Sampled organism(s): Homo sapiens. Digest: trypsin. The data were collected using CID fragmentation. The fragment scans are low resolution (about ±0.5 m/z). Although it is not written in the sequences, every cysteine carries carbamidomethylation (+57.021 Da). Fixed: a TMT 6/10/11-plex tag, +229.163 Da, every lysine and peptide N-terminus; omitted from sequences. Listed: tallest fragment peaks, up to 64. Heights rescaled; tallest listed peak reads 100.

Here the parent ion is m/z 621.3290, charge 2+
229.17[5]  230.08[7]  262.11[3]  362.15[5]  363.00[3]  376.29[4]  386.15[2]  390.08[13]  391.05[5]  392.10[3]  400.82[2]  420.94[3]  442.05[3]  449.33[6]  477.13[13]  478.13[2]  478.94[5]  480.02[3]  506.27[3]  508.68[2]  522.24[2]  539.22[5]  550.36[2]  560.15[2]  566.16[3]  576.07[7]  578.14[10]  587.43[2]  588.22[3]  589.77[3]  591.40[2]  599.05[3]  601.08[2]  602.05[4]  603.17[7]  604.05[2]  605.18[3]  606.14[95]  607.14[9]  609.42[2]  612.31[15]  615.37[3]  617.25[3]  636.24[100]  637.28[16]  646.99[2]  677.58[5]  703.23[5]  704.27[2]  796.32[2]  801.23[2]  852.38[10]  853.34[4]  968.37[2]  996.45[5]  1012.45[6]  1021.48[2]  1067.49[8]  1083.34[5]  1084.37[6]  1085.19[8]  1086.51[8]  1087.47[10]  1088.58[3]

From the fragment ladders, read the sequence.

Neutral precursor mass: 1240.643 Da, from m/z 621.3290 at charge 2+.

The y series is read from the C-terminus and starts from water plus a proton (19.018):
y? 539.22: +520.20 = tentatively K(+229.16) + Y, order unknown
y? 636.24: +97.02 = P
y? 852.38: +216.14 = tentatively D + T, or E + S, order unknown
Step from the last y ion to MH+: 389.27 = C(+57.02) with the terminal +229.16

b series, N-terminal end first, starting from the mass of a proton (1.007):
b1 390.08: +389.07 = C(+57.02) with the terminal +229.16
b2 477.13: +87.05 = S
b3 606.14: +129.01 = E
b4 703.23: +97.09 = P
b? 996.45: +293.22 = tentatively H + R, order unknown
b? 1067.49: +71.04 = A
Gap from the last b ion to MH+ - H2O: 156.15 = R

Together the steps give CSEP<gap 293.22>AR, with each open stretch written as its mass.

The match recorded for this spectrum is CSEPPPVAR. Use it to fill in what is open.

- PPV: calculated 293.174, observed 293.22
Peptide mass: 1240.644 Da (calculated).

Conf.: near certain, 99%
Identified fragments: y5 539.22, y6 636.24, y8 852.38, b1 390.08, b2 477.13, b3 606.14, b4 703.23, b7 996.45, b8 1067.49, y5-NH3 522.24, b3-H2O 588.22, a1 362.15, a3 578.14, a7 968.37, prec-H2O++ 612.31, b1 isotope 391.05, b2 isotope 478.13, b3 isotope 607.14, y6 isotope 637.28, b4 isotope 704.27, y8 isotope 853.34